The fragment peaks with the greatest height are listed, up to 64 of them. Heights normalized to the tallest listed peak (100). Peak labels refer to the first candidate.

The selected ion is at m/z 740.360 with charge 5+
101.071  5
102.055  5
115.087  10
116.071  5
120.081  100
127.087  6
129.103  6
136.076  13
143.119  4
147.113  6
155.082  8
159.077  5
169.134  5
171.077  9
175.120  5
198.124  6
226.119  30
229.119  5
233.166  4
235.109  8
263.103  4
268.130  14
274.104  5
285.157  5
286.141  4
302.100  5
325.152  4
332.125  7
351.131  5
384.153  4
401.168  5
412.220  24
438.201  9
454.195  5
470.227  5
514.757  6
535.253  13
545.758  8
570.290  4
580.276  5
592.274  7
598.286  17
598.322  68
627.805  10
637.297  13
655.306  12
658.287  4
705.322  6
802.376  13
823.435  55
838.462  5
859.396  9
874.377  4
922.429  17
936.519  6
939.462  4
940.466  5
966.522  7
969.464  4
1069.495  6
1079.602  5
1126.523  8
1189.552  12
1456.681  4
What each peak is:
mz,ion
147.113,y1
598.322,y5
823.435,y7
412.220,y7(2+)
936.519,y8
939.462,y17(2+)
159.077,b2
274.104,b3
598.286,b7
655.306,b8
922.429,b11
1189.552,b14
1456.681,b17
129.103,y1-18
384.153,b5-18
580.276,b7-18
637.297,b8-18
570.290,a7
127.087,int GP-28
155.082,int GP
171.077,int P(ox)G
198.124,int PQ-28
226.119,int PQ
235.109,int FS
263.103,int FD
268.130,int GPP(ox)
325.152,int GPP(ox)G
438.201,int P(ox)GPP(ox)G
535.253,int PP(ox)GPP(ox)G
101.071,Imm-Q
102.055,Imm-E
120.081,Imm-F
Proposed peptide: TGDAGPVGPP(ox)GPP(ox)GPP(ox)GP(ox)PGPPSGGFDFSFLPQPPQEK (confidence 0.15); or TGDAGPVGPP(ox)GPP(ox)GP(ox)PGPP(ox)GPPSGGFDFSFLPQPPQEK (confidence 0.15)
Neutral mass: 3696.764 Da

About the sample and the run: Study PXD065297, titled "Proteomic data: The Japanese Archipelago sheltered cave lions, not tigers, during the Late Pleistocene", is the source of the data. The proteins underwent trypsin digestion. Fragmentation was carried out by HCD, with Orbitrap Exploris 480 as the instrument.